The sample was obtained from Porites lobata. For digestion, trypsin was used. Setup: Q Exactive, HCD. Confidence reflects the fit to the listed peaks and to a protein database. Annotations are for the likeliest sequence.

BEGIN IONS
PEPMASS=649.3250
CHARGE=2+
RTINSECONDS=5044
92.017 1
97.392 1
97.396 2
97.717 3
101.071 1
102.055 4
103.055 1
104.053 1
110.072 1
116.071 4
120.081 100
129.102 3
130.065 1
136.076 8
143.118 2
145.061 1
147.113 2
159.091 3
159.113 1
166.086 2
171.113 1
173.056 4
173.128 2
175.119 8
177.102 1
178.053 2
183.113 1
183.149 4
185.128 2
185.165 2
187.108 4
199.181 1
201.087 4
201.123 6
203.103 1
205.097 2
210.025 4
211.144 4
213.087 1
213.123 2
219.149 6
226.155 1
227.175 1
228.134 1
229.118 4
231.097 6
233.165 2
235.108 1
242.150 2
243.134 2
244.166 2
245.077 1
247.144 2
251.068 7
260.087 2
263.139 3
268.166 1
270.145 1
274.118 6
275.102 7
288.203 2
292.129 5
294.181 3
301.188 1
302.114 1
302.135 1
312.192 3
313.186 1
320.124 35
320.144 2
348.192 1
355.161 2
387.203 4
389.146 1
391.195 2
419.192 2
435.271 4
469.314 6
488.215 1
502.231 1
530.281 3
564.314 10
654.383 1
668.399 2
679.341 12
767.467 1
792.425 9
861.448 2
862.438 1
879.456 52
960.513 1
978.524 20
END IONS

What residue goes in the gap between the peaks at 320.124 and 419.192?
Observed 99.068, residue mass 99.068, matched to valine (V).

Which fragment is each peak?
y1 at 175.119, y2 at 288.203, y3 at 435.271, y4 at 564.314, y5 at 679.341, y6 at 792.425, y7 at 879.456, y8 at 978.524, b2 at 173.056, b3 at 320.124, b4 at 419.192, y7-H2O at 861.448, y7-NH3 at 862.438, y8-H2O at 960.513, b3-H2O at 302.114, b5-H2O at 488.215, a2 at 145.061, a3 at 292.129, a4 at 391.195, int VS-CO at 159.113, int SL-CO at 173.128, int GF-CO at 177.102, int SL-H2O at 183.113, int VS at 187.108, int SL at 201.123, int GF at 205.097, int FV-CO at 219.149, int LD at 229.118, int DE at 245.077, int FV at 247.144, Imm-E at 102.055, Imm-F at 120.081

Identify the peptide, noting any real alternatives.
* DGFVSLDEFLR, 0.99

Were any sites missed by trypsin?
No.

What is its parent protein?
EF-hand domain-containing protein (PLOB_00030625, A0ABN8S0N4), residues 297 to 307.

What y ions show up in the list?
y1, y2, y3, y4, y5, y6, y7 and y8.